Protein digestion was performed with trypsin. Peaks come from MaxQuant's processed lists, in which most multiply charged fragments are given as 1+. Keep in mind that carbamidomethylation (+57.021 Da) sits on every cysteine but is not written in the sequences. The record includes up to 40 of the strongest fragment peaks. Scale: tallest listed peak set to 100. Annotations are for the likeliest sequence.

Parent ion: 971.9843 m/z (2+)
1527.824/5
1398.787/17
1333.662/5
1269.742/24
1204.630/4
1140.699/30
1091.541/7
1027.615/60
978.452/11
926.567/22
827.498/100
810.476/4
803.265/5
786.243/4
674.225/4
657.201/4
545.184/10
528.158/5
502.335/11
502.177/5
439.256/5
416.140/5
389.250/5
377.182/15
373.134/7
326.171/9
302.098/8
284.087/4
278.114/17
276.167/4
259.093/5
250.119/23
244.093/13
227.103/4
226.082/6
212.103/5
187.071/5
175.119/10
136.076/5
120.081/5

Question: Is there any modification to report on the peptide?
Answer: Modifications to report: none.

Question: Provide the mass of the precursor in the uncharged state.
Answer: The value is 1941.954 Da, the product of (m/z − 1.00728) and 2.

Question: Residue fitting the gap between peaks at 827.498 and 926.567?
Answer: Taking the difference yields 99.069, in agreement with valine (V), residue mass 99.068.

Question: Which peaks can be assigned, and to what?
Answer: y7 827.498, y9 1027.615, y10 1140.699, y11 1269.742, y8 926.567, y12 1398.787, int(EN) 244.093, y4 502.335, y1 175.119, b5 545.184, int(PVE) 326.171, b3 302.098, int(ENE) 373.134, int(EN-H2O) 226.082, y13 1527.824, b5-NH3 528.158, b4 416.140, int(EE) 259.093, int(ENEE) 502.177, y3 389.250, b7 803.265, int(PVEL) 439.256, int(GE) 187.071, b7-NH3 786.243, b6-NH3 657.201, y7-NH3 810.476, y2 276.167, b3-H2O 284.087, b6 674.225

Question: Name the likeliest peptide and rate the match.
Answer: DGENEEEITVPVELLTR
Chance of being right: 0.99